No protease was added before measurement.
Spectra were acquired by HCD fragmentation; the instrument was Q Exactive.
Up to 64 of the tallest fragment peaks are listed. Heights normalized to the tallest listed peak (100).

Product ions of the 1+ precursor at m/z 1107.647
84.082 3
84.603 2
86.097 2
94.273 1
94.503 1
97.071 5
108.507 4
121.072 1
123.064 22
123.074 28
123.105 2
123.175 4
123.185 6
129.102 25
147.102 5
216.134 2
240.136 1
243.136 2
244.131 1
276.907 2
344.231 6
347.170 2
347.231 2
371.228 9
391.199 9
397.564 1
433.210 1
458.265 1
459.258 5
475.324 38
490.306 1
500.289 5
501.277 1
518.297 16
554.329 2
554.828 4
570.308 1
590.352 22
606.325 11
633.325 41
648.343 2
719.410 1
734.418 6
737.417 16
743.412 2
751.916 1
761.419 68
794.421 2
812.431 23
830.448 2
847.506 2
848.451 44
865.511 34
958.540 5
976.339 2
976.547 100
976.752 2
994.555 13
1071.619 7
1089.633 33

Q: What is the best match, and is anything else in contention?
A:
#1 IEKFDKSKL	0.99

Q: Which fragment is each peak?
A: 84.082 (imm. K-NH3), 86.097 (imm. L/I), 216.134 (internal-KS), 243.136 (b2), 244.131 (internal-DK), 344.231 (internal-KSK), 347.231 (y3), 371.228 (b3), 391.199 (internal-KFD), 459.258 (internal-DKSK), 475.324 (y4), 490.306 (a4), 500.289 (b4-H2O), 518.297 (b4), 590.352 (y5), 633.325 (b5), 719.410 (y6-H2O), 737.417 (y6), 743.412 (b6-H2O), 761.419 (b6), 830.448 (b7-H2O), 847.506 (y7-H2O), 848.451 (b7), 865.511 (y7), 958.540 (b8-H2O), 976.547 (b8), 994.555 (y8), 1089.633 (precursor-H2O)

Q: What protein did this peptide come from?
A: Thymosin beta-4, Y-chromosomal (TMSB4Y, O14604), residues 10 to 18 (shared; other genes: 1).